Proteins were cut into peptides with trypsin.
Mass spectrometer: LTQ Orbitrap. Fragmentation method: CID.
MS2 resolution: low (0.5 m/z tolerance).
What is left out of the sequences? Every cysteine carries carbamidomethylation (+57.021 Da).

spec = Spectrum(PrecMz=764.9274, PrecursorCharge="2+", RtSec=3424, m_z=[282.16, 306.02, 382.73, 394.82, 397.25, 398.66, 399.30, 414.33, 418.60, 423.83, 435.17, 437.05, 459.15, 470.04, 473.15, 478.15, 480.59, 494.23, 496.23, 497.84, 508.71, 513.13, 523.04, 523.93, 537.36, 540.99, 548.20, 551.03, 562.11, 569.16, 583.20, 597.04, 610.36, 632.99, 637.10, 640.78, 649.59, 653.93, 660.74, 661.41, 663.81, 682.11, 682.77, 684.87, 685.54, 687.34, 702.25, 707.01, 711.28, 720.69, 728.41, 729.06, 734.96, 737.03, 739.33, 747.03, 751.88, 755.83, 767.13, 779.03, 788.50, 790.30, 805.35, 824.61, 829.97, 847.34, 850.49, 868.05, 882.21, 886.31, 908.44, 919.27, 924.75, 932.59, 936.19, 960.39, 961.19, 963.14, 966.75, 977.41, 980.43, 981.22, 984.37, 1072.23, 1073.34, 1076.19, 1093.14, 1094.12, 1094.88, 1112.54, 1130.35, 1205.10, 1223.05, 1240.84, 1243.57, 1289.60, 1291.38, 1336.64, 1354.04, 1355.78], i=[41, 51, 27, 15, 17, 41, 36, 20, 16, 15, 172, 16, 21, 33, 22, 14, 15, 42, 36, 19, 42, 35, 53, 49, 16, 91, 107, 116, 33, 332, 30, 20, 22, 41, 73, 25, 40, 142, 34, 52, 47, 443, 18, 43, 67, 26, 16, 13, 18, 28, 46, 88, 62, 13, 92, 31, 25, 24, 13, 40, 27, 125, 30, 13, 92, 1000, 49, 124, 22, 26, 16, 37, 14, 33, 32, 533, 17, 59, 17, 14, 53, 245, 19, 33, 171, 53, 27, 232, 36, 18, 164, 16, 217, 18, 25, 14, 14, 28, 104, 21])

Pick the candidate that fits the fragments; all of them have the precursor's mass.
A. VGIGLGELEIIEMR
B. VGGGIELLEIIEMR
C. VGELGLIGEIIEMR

C: VGELGLIGEIIEMR.

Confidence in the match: 99%
Ion assignments: 306.02 y2, 435.17 y3, 548.20 y4, 551.03 b6-18, 569.16 b6, 661.41 y5, 682.11 b7, 739.33 b8, 755.83 precursor-18(2+), 790.30 y6, 847.34 y7, 868.05 b9, 960.39 y8, 981.22 b10, 1073.34 y9, 1130.35 y10, 1243.57 y11, 1336.64 b13-18